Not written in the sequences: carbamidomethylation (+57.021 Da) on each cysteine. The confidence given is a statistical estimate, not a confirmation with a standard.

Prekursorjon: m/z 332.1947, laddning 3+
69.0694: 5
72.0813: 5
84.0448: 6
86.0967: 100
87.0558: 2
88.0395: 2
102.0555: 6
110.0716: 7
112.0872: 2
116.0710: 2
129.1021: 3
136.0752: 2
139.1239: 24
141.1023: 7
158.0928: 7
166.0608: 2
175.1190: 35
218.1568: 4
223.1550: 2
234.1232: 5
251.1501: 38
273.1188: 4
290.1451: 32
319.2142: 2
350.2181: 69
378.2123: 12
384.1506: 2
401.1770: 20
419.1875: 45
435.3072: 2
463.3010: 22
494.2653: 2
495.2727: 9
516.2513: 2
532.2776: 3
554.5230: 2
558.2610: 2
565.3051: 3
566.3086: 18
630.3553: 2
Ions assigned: {"175.1190": "y(1)", "290.1451": "y(2)", "419.1875": "y(3)", "251.1501": "b(2)", "350.2181": "b(3)", "463.3010": "b(4)", "158.0928": "y(1)-NH3", "273.1188": "y(2)-NH3", "401.1770": "y(3)-H2O", "223.1550": "a(2)", "435.3072": "a(4)", "72.0813": "V immonium", "84.0448": "E-H2O immonium", "86.0967": "L/I immonium", "88.0395": "D immonium", "102.0555": "E immonium", "110.0716": "H immonium", "112.0872": "R-NH3 immonium"}
Peptide matches:
- LHVLIEDR	99%
PTMs: none
Chemical formula: C44H75N13O13
Calculated mass: 993.5607 Da
Precursor error: +1.5 ppm
Intensity explained: 78%
Bond coverage: 6 of 7
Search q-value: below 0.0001
Order taken from the database: L1-H2

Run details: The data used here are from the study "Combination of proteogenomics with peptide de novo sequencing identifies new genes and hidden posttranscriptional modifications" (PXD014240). The sample was taken from Sordaria macrospora. Conditions of this sample: strain: R19027 (wild type); genotype: wild type; genome: PRJNA391581; material: mycelium; time: 7 days; medium: BMM liquid medium; method: trypsin digestion, pH 8. Protein digestion was performed with trypsin.